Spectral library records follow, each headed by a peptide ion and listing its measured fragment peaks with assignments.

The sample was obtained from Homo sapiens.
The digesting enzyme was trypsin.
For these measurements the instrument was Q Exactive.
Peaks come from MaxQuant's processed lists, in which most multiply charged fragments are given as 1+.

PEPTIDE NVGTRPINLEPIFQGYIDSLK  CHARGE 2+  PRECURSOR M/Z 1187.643
• 120.082|10 immonium F
• 121.066|2
• 125.061|4
• 129.103|9 y1-H2O
• 130.087|8 y1-NH3
• 133.087|15
• 136.076|12 immonium Y
• 141.055|7
• 143.071|5
• 145.086|2
• 147.114|21 y1
• 150.854|1
• 153.354|2
• 155.071|36
• 155.083|2
• 159.066|3
• 169.098|2
• 173.081|6
• 173.129|4
• 177.114|5
• 183.150|10 internal-PI-CO
• 186.125|10 a2
• 194.822|2
• 199.099|5
• 211.145|7 internal-PI
• 212.104|2
• 214.119|6 b2
• 219.081|4
• 221.094|4 internal-GY
• 228.136|4 internal-IN
• 229.119|3 internal-ID
• 229.960|6
• 260.199|10 y2
• 276.106|5
• 276.135|9 internal-FQ
• 277.156|2 internal-YI
• 287.153|2
• 296.722|2
• 298.142|5 internal-IDS-H2O
• 310.310|2
• 316.152|6 internal-IDS
• 333.159|7 internal-FQG
• 334.174|2
• 347.231|28 y3
• 349.152|3 internal-QGY
• 358.215|5 internal-PIF
• 361.193|2
• 372.191|2 b4
• 389.188|4
• 451.204|2
• 462.260|26 y4
• 486.273|3 internal-PIFQ
• 528.294|15 b5
• 543.288|4
• 575.344|13 y5
• 596.329|5 b11++
• 738.417|12
• 746.896|2
• 794.391|2
• 795.427|19 y7
• 805.401|2
• 819.958|2
• 852.485|2 b8
• 881.500|4
• 890.438|2
• 937.560|4 a9
• 965.553|8 b9
• 1066.614|6 a10
• 1067.601|8
• 1070.557|11 y9
• 1077.575|8 b10-NH3
• 1081.611|3
• 1094.604|100 b10
• 1126.571|4
• 1170.643|3
• 1179.635|5
• 1189.704|6
• 1240.610|7
• 1276.752|24 a12
• 1280.698|16 y11
• 1304.747|29 b12
• 1372.664|7
• 1423.813|15 a13
• 1451.814|18 b13
• 1453.806|5
• 1552.868|8
• 1553.898|3
• 1554.835|2
• 1579.874|15 b14
• 1581.860|3
• 1636.881|25 b15
• 1638.865|3
• 1771.964|12 a16
• 1799.932|3 b16
• 1800.949|6
• 1886.063|23
• 2028.089|22 b18
• 2030.062|8
• 2088.125|3
• 2375.290|94
Est. probability: 99%

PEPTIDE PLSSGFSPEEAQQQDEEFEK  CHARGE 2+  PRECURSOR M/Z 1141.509
• 120.082|53 immonium F
• 126.056|8
• 129.103|39 y1-H2O
• 130.066|12
• 130.087|18 y1-NH3
• 138.056|33
• 147.114|39 y1
• 159.093|12
• 168.066|14
• 174.161|15
• 175.121|22
• 178.055|45
• 183.151|100 a2
• 198.088|7
• 201.124|9 internal-LS
• 204.088|30
• 208.136|9
• 210.027|25
• 211.146|79 b2
• 227.104|10 internal-PE
• 230.033|13
• 230.054|19
• 240.136|9
• 258.146|20 y2-H2O
• 276.158|10 y2
• 280.166|21 b3-H2O
• 292.132|11 internal-SGF
• 298.178|52 b3
• 356.150|10 internal-PEE
• 357.130|9
• 367.200|19 b4-H2O
• 374.121|10 internal-DEE
• 378.243|39
• 385.212|16 b4
• 423.228|26 y3
• 427.186|10 internal-PEEA
• 435.544|9
• 448.184|10
• 514.218|8
• 552.273|11 y4
• 561.308|31
• 658.326|14 b7-H2O
• 676.337|9 b7
• 681.314|25 y5
• 683.297|9
• 746.745|23
• 796.340|37 y6
• 906.386|11 y7-H2O
• 907.378|24 y7-NH3
• 924.402|28 y7
• 926.402|19
• 1031.484|10 b10
• 1035.443|19 y8-NH3
• 1049.286|10
• 1052.459|31 y8
• 1054.563|11
• 1061.481|11
• 1062.560|9
• 1133.014|15 precursor-NH3++
• 1163.498|25 y9-NH3
• 1169.588|10
• 1180.528|13 y9
• 1251.567|14 y10
• 1252.558|24
• 1380.605|26 y11
• 1509.659|12 y12
• 1589.707|11 y13-NH3
• 1606.716|93 y13
• 1607.690|51
• 1693.727|53 y14
• 1897.842|12 y16
Est. probability: 99%

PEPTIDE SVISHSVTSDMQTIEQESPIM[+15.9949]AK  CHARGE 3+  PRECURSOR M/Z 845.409
• 120.082|16
• 129.067|4
• 129.103|38 y1-H2O
• 130.087|6 y1-NH3
• 136.077|10
• 147.114|13 y1
• 155.071|7
• 156.151|9
• 159.093|6
• 159.114|6 a2
• 173.130|4
• 174.161|10
• 175.120|5
• 183.150|4
• 185.093|3
• 186.089|4
• 186.125|3
• 187.109|6 b2
• 187.145|8
• 197.130|4
• 199.182|3
• 200.140|4 y2-H2O
• 201.125|3 y2-NH3
• 204.136|4
• 210.151|12
• 212.105|7
• 213.089|3
• 214.120|4
• 215.141|8
• 216.100|3
• 218.152|6 y2
• 225.100|3
• 228.136|6
• 230.115|5
• 231.115|3
• 233.167|4
• 237.161|3
• 240.100|6
• 243.135|4
• 244.094|4
• 289.189|5
• 295.204|41
• 300.156|4
• 301.189|21 y3-CH4SO
• 328.186|5
• 346.694|4 b7-H2O++
• 358.179|4
• 365.188|7 y3
• 372.229|6
• 388.120|6
• 403.233|11
• 439.743|5
• 465.248|6
• 496.284|4
• 511.332|7
• 516.323|7
• 544.352|3
• 560.284|6
• 575.327|12 y5
• 579.292|24
• 593.307|3 b6-H2O
• 598.363|4 y6-CH4SO
• 611.320|6 b6
• 662.361|7 y6
• 663.395|8
• 664.382|9
• 666.290|7
• 681.335|3
• 687.316|3
• 692.381|17 b7-H2O
• 710.387|5 b7
• 727.401|3 y7-CH4SO
• 773.401|4
• 774.415|42
• 789.394|4
• 791.423|8
• 792.386|4
• 807.404|100
• 827.449|3
• 878.461|7
• 891.439|5
• 906.475|41
• 914.484|6
• 920.488|5
• 984.513|5 y9-CH4SO
• 995.494|4 b10-H2O
• 1013.496|23 b10
• 1019.570|5
• 1030.489|4 y9-H2O
• 1034.534|5
• 1048.508|7 y9
• 1072.504|5
• 1073.520|8
• 1091.555|17
• 1144.538|8 b11
• 1148.599|5
• 1220.591|11
• 1333.687|4
• 1355.640|11 b13-H2O
• 2239.155|24
Est. probability: 99%

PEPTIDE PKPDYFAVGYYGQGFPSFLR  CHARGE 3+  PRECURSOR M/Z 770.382
• 120.082|39 immonium F
• 129.067|4
• 129.103|26
• 130.087|5
• 133.087|5
• 136.077|100 immonium Y
• 140.144|4
• 141.055|4
• 143.119|3 internal-AV-CO
• 147.114|8
• 155.071|10
• 158.093|4 y1-NH3
• 159.092|6
• 169.062|4
• 171.114|3 internal-AV
• 172.072|4
• 174.161|4
• 175.120|19 y1
• 185.093|4 internal-PS
• 185.166|18
• 186.089|8 internal-GQ
• 193.098|5
• 199.182|3
• 201.125|3
• 212.104|4
• 213.088|7 internal-PD
• 213.162|13
• 215.141|4
• 218.152|4
• 226.157|10 b2
• 228.136|5 internal-AVG
• 230.115|4
• 233.130|3
• 233.167|3
• 242.114|3
• 242.152|3
• 243.110|4 internal-GQG
• 243.135|4
• 244.094|4
• 245.128|3 internal-FP
• 262.152|11
• 310.184|4 y5++
• 310.692|3
• 314.150|3 internal-FPS-H2O
• 314.210|4
• 325.153|3
• 327.133|3
• 332.161|4 internal-FPS
• 357.178|4
• 362.135|4
• 376.153|7 internal-PDY
• 403.231|7
• 435.274|3 y3
• 437.709|3
• 462.228|3
• 495.227|3
• 499.234|4
• 516.316|7
• 522.303|7 y4
• 523.220|3 internal-PDYF
• 576.271|8
• 594.261|10 internal-PDYFA
• 602.335|7 y5-NH3
• 613.279|4
• 619.361|53 y5
• 628.323|3
• 633.299|50
• 663.386|4
• 726.394|4
• 728.948|4
• 732.367|31
• 750.356|3
• 756.388|6
• 766.425|6 y6
• 791.437|5
• 803.403|12
• 819.408|4 b7
• 823.455|37 y7
• 841.384|9
• 859.401|26
• 875.413|11
• 877.413|9
• 890.437|26
• 934.478|4 y8-NH3
• 940.450|3
• 951.505|6 y8
• 952.509|6 y8 isotope
• 958.471|8 b9-NH3
• 974.485|4
• 975.495|13 b9
• 991.499|7 y9-NH3
• 1008.534|41 y9
• 1019.475|16
• 1099.696|6
• 1138.565|11 b10
• 1171.606|8 y10
• 1172.593|7
• 1182.544|8
• 1391.681|6 y12
• 1441.651|3
Est. probability: 99%